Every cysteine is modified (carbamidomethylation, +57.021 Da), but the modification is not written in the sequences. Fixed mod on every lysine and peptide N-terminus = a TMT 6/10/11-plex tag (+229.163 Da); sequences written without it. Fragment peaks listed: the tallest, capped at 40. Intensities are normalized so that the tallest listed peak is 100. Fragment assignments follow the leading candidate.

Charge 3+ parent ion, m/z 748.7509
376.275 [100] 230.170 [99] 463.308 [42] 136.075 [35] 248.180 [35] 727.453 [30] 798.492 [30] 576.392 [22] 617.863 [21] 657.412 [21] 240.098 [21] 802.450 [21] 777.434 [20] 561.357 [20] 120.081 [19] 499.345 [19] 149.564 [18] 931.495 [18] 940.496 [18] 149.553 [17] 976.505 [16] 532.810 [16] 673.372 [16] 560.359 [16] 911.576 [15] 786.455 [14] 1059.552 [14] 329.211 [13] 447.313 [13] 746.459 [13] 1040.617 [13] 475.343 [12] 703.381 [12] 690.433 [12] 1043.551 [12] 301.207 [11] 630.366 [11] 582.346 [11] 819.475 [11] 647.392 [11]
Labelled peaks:
376.275: y1
463.308: y2
576.392: y3
690.433: y4
819.475: y5
499.345: b3
727.453: b5
798.492: b6
911.576: b7
1040.617: b8
802.450: y5-NH3
931.495: y6-NH3
1059.552: y7-NH3
230.170: tag ion
Call: GIVLDALEQQEENISK [99%]
PTMs: only the fixed ones | Mass error: -4.7 ppm | Specificity: one end was not made by the enzyme

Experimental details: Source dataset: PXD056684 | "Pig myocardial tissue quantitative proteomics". The sample derives from Sus scrofa domesticus. Digestion was done with trypsin. Mass spectrometer Orbitrap Fusion, fragmentation HCD.